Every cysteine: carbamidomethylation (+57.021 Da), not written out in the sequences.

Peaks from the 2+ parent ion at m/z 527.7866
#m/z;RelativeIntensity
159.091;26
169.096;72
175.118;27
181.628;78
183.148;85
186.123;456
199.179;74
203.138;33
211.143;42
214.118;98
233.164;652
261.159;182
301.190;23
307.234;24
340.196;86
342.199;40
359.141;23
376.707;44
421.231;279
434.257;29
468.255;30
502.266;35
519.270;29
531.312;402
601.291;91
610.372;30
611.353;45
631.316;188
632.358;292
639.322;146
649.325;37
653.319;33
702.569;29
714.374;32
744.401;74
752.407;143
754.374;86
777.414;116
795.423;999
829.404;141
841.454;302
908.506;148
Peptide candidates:
- NVPLYQHLA | very high
Modifications: none
Share of listed intensity explained: 33%
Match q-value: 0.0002
Protein: Enolase 2 (ENO2, P00925)
Taxon: Saccharomyces cerevisiae
Precursor neutral mass: 1053.559 Da
Ion assignments:
186.123  a2
203.138  y2
214.118  b2
340.196  y3
421.231  y7(2+)
468.255  y4
502.266  internal PLYQ
519.270  parent-17(2+)
631.316  y5
639.322  internal PLYQH
744.401  y6
752.407  internal PLYQHL
841.454  y7

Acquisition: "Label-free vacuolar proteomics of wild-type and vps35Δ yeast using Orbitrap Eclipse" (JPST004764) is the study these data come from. Material from Saccharomyces cerevisiae was analysed. Recorded for this sample: strain: BY4741; material: isolated vacuoles; genotype: wild type; time: stationary phase. Cleavage enzyme: trypsin. The instrument was Orbitrap Eclipse, and the fragmentation method was HCD.